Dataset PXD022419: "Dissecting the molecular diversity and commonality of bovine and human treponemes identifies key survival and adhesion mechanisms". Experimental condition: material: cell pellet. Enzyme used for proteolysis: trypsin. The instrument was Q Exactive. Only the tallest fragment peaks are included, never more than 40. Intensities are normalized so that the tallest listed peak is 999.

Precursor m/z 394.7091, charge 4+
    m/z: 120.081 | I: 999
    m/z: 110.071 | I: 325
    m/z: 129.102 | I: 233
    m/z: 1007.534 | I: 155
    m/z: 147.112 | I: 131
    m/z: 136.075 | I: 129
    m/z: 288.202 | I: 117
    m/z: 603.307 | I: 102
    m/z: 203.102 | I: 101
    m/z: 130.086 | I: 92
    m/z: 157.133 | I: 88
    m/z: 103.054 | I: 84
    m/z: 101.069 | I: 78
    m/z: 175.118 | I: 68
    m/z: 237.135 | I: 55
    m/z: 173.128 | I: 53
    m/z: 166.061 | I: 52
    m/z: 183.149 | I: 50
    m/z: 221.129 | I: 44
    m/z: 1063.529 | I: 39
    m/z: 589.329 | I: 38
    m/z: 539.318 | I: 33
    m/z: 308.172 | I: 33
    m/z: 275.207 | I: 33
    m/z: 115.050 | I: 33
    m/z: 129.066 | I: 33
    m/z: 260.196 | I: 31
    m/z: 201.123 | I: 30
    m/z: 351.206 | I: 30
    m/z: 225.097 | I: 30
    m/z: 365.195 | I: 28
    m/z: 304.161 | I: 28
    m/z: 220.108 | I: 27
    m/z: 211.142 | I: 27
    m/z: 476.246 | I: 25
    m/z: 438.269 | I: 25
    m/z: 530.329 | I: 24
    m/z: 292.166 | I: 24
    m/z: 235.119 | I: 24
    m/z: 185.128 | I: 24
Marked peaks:
147.11  y1 +K
275.21  y2 +K
438.27  y3 +Y
539.32  y4 +T
1007.53  y8
129.10  y1-H2O
130.09  y1-NH3
101.07  internal GA-CO
115.05  internal GG
129.07  internal GA
183.15  internal PL-CO
211.14  internal PL
235.12  internal HP
237.14  internal VH
292.17  internal YK
308.17  internal AVH
110.07  imm(H)
120.08  imm(F)
136.08  imm(Y)
Match: FGGAVHPLEETYKK - 90%
Molecular formula: C73H110N18O21
Intensity explained: 70%
Bond coverage: 5 of 13
From protein: HIT domain-containing protein (HMPREF9195_01414, A0AA87NSM5)
Residues: 117-130